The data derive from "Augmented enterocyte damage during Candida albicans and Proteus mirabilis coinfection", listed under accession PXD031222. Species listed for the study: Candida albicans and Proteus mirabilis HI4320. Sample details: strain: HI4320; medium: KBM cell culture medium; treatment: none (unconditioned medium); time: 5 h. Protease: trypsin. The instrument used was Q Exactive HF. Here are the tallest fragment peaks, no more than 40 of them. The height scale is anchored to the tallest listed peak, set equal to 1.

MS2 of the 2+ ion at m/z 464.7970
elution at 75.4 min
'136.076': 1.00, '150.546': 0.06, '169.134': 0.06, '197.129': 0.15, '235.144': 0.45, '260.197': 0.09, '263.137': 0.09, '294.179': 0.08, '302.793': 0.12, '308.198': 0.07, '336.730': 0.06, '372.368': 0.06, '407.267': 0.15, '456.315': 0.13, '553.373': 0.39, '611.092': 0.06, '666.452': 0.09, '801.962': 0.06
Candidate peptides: {"YVLPPVIK": "very strong"}
Molecular formula: C47H77N9O10; Monoisotopic mass: 927.5793 Da; Bonds covered: 4 of 7; Species: Proteus mirabilis; Measured neutral mass: 927.579 Da; Stretches of unproven order: Y1-V2, P5-V6, I7-K8
Assignments: immonium Y at 136.076, PV-CO internal at 169.134, PV internal at 197.129, a2 at 235.144, y2 at 260.197, b2 at 263.137, PPV internal at 294.179, LPP internal at 308.198, VLPP internal at 407.267, y4 at 456.315, y5 at 553.373, y6 at 666.452